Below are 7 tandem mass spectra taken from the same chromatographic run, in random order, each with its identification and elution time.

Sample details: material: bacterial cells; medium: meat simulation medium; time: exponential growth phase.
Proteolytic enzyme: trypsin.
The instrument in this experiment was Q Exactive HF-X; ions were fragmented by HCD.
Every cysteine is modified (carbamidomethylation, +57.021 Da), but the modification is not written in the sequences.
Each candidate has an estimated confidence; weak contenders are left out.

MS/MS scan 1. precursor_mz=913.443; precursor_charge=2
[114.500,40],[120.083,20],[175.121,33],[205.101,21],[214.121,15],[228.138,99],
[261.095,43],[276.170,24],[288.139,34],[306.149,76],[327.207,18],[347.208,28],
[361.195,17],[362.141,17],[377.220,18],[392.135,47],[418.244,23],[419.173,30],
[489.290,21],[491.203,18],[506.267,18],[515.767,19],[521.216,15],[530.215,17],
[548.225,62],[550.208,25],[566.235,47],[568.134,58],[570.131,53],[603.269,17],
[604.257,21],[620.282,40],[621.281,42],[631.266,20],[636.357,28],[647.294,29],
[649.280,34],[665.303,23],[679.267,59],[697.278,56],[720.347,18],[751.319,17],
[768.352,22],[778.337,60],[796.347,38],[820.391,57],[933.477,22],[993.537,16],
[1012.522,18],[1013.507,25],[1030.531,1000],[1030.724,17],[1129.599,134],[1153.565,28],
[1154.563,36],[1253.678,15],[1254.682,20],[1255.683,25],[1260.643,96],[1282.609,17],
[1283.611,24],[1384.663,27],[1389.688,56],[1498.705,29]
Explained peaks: 175.121 (y1); 276.170 (y2); 377.220 (y3); 506.267 (y4); 820.391 (y7); 933.477 (y8); 1030.531 (y9); 515.767 (y9^2); 1129.599 (y10); 1260.643 (y11); 1389.688 (y12); 205.101 (b2); 306.149 (b3); 566.235 (b5); 697.278 (b6); 796.347 (b7); 1012.522 (y9-H2O); 1013.507 (y9-NH3); 288.139 (b3-H2O); 548.225 (b5-H2O); 679.267 (b6-H2O); 778.337 (b7-H2O); 768.352 (a7); 261.095 (int(ME)); 362.141 (int(TME)); 392.135 (int(MEM)); 491.203 (int(MEMV)); 120.083 (imm. F)
Ranked matches: {"FGTMEMVPLGQEETTR": "99%"}
Looks chimeric with: INVNTECQEVFAAATR/2 at m/z 911.95, with 228.138 (b2); 327.207 (b3); 347.208 (y3); 418.244 (y4); 636.357 (y6)
Elution time: 51.9 minutes

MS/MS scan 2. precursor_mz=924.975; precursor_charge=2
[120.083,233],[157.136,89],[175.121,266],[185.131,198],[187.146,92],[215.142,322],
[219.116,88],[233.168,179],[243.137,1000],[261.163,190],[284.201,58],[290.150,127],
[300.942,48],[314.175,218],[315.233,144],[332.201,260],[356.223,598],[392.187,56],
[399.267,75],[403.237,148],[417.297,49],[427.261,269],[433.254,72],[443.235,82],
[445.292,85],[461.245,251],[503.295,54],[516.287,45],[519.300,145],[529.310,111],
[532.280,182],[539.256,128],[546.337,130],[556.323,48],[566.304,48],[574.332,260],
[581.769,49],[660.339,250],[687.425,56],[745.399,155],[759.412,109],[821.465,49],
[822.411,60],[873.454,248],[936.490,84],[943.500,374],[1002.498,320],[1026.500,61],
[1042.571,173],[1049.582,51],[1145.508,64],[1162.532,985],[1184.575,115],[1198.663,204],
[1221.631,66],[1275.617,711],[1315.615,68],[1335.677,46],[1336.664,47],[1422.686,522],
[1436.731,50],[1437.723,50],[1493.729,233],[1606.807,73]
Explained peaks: 175.121 (y1); 290.150 (y2); 403.237 (y3); 532.280 (y4); 660.339 (y5); 759.412 (y6); 873.454 (y7); 1002.498 (y8); 1162.532 (y9); 581.769 (y9^2); 1275.617 (y10); 1422.686 (y11); 1493.729 (y12); 1606.807 (y13); 243.137 (b2); 356.223 (b3); 427.261 (b4); 574.332 (b5); 1145.508 (y9-NH3); 556.323 (b5-H2O); 215.142 (a2); 399.267 (a4); 546.337 (a5); 157.136 (int(LA-CO)); 185.131 (int(LA)); 219.116 (int(AF)); 314.175 (int(ELA)); 332.201 (int(LAF)); 461.245 (int(ELAF)); 120.083 (imm. F)
Ranked matches: {"IELAFLCENVQELDR": "99%"}
Looks chimeric with: FLYDIGVVPTPEPFQK/2 at m/z 925.51, with 261.163 (b2); 519.300 (y4); 539.256 (b4); 745.399 (y6); 943.500 (y8); 1042.571 (y9); 1198.663 (y11)
Elution time: 59.7 minutes

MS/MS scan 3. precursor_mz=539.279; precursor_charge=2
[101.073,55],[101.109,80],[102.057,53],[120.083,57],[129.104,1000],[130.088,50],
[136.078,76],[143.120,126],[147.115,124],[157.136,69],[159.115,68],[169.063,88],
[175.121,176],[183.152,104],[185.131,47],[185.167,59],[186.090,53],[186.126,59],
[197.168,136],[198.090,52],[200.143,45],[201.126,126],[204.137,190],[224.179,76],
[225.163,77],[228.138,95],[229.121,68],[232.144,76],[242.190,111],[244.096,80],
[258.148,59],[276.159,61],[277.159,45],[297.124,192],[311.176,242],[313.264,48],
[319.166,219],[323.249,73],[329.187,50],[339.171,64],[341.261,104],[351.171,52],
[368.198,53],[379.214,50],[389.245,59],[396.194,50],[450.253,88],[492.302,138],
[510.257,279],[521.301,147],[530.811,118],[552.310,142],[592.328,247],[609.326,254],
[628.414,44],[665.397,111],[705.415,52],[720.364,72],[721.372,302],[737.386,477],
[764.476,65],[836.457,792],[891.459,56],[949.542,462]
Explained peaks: 175.121 (y1); 232.144 (y2); 379.214 (y3); 450.253 (y4); 592.328 (y6); 721.372 (y7); 244.096 (b3); 169.063 (b2-H2O); 339.171 (b4-H2O); 102.057 (a1); 120.083 (imm. F)
Ranked matches: {"EGGIEAAAFGR": "99%"}
Looks chimeric with: KLVQVGFMR/2 at m/z 539.32, with 242.190 (b2); 341.261 (b3); 510.257 (y4); 609.326 (y5); 737.386 (y6); 836.457 (y7); 949.542 (y8)
Elution time: 41.6 minutes

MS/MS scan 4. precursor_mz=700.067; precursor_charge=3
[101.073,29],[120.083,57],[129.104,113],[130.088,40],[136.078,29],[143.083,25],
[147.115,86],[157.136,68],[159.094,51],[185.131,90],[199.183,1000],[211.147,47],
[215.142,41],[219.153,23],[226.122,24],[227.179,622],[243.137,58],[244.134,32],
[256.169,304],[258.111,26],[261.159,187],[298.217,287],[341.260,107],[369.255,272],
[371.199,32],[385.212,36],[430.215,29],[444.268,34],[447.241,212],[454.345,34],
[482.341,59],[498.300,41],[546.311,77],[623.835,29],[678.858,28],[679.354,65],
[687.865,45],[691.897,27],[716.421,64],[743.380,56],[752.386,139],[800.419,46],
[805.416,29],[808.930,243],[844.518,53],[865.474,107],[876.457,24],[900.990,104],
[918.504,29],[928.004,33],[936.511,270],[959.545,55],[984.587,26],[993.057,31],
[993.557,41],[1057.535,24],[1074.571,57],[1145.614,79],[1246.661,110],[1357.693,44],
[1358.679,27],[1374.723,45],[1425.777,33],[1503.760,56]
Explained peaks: 147.115 (y1); 261.159 (y2); 447.241 (y3); 546.311 (y4); 716.421 (y6); 844.518 (y7); 959.545 (y8); 1074.571 (y9); 1145.614 (y10); 1246.661 (y11); 623.835 (y11^2); 1374.723 (y12); 687.865 (y12^2); 1503.760 (y13); 752.386 (y13^2); 808.930 (y14^2); 865.474 (y15^2); 900.990 (y16^2); 936.511 (y17^2); 993.057 (y18^2); 227.179 (b2); 298.217 (b3); 369.255 (b4); 482.341 (b5); 691.897 (b13^2); 129.104 (y1-H2O); 130.088 (y1-NH3); 244.134 (y2-NH3); 430.215 (y3-NH3); 1357.693 (y12-NH3); 678.858 (y12-H2O^2); 679.354 (y12-NH3^2); 743.380 (y13-H2O^2); 800.419 (y14-NH3^2); 928.004 (y17-NH3^2); 199.183 (a2); 341.260 (a4); 454.345 (a5); 143.083 (int(AA)); 157.136 (int(LA-CO)); 185.131 (int(LA)); 215.142 (int(IE-CO)); 243.137 (int(IE)); 256.169 (int(LAA)); 258.111 (int(EQ)); 371.199 (int(IEQ)); 101.073 (imm. Q); 159.094 (imm. W); 993.557 (y18^2+i)
Ranked matches: {"LLAAIIEQTADDKGLVWNK": "99%"}
Elution time: 57.2 minutes

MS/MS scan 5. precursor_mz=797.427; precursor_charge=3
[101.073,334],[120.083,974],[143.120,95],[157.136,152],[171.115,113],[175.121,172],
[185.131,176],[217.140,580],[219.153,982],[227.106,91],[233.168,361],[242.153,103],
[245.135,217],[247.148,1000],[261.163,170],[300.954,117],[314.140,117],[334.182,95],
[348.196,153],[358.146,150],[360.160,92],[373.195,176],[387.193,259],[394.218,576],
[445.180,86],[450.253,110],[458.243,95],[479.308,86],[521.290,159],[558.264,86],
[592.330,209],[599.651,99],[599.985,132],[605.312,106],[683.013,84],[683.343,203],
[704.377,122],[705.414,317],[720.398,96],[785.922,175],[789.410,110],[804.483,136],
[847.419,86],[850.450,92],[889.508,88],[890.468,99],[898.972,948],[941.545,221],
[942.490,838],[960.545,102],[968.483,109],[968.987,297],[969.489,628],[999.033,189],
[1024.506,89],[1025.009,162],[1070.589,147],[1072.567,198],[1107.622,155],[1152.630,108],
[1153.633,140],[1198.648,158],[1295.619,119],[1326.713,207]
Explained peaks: 175.121 (y1); 450.253 (y3); 521.290 (y4); 592.330 (y5); 705.414 (y6); 804.483 (y7); 941.545 (y8); 1070.589 (y9); 1198.648 (y10); 1326.713 (y11); 720.398 (y12^2); 785.922 (y13^2); 850.450 (y14^2); 898.972 (y15^2); 942.490 (y16^2); 999.033 (y17^2); 1072.567 (y18^2); 247.148 (b2); 394.218 (b3); 219.153 (a2); 157.136 (int(LA-CO)); 185.131 (int(LA)); 217.140 (int(MI-CO)); 227.106 (int(PE)); 233.168 (int(FI-CO)); 242.153 (int(IQ)); 245.135 (int(MI)); 261.163 (int(FI)); 314.140 (int(SPE)); 348.196 (int(FIS)); 358.146 (int(PEM)); 373.195 (int(MIQ)); 445.180 (int(SPEM)); 101.073 (imm. Q); 120.083 (imm. F)
Ranked matches: {"FVFISPEMIQQEHVLAAFQR": "99%"}
Elution time: 61.0 minutes

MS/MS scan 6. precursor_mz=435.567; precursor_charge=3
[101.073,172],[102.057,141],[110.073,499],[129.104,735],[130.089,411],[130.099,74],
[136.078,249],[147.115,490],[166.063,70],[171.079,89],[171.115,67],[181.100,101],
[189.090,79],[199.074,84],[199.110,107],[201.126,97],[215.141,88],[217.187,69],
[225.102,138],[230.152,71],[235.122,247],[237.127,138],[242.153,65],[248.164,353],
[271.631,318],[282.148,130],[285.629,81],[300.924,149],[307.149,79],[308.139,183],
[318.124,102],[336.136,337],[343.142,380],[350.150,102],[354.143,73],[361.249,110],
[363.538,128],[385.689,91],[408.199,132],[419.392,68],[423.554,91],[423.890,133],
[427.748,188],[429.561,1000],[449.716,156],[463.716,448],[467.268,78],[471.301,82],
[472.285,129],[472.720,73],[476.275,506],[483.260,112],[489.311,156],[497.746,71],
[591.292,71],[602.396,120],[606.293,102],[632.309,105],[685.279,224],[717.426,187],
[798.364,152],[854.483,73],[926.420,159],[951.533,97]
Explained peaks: 147.115 (y1); 248.164 (y2); 361.249 (y3); 489.311 (y4); 602.396 (y5); 717.426 (y6); 854.483 (y7); 427.748 (y7^2); 951.533 (y8); 476.275 (y8^2); 363.538 (y9^3); 354.143 (b3); 472.720 (b8^2); 129.104 (y1-H2O); 130.089 (y1-NH3); 230.152 (y2-H2O); 471.301 (y4-H2O); 472.285 (y4-NH3); 467.268 (y8-H2O^2); 199.074 (b2-H2O); 336.136 (b3-H2O); 285.629 (b5-H2O^2); 685.279 (b6-H2O); 343.142 (b6-H2O^2); 798.364 (b7-H2O); 926.420 (b8-H2O); 463.716 (b8-H2O^2); 102.057 (a1); 189.090 (a2); 429.561 (parent-H2O^3); 215.141 (int(IT)); 225.102 (int(SH)); 235.122 (int(HP)); 242.153 (int(IQ)); 350.150 (int(PHD)); 101.073 (imm. Q); 110.073 (imm. H)
Ranked matches: {"ESHPHDIQITK": "99%"}
Elution time: 26.3 minutes

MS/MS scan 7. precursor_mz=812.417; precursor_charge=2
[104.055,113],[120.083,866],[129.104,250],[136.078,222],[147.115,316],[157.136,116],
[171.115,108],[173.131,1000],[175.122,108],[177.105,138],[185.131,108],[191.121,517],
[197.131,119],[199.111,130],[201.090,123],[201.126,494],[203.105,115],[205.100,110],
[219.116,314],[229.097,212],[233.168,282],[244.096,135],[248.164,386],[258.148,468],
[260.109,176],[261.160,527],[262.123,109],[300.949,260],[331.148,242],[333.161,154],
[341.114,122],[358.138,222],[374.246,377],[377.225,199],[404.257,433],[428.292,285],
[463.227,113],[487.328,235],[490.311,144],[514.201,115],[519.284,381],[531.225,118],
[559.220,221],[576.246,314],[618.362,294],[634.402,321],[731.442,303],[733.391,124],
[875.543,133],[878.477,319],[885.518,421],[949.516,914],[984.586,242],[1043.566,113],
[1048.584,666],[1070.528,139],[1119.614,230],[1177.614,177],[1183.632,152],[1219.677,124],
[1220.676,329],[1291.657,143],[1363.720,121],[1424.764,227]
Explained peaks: 147.115 (y1); 248.164 (y2); 404.257 (y4); 519.284 (y5); 618.362 (y6); 731.442 (y7); 878.477 (y8); 949.516 (y9); 1048.584 (y10); 1177.614 (y11); 219.116 (b2); 333.161 (b3); 576.246 (b5); 129.104 (y1-H2O); 885.518 (y9-CH4SO); 984.586 (y10-CH4SO); 559.220 (b5-NH3); 191.121 (a2); 258.148 (int(GVT)); 358.138 (int(NNE)); 104.055 (imm. M); 120.083 (imm. F)
Ranked matches: {"AFNNEVAM(+15.99)LVDGVTK": "99%"}
Elution time: 57.6 minutes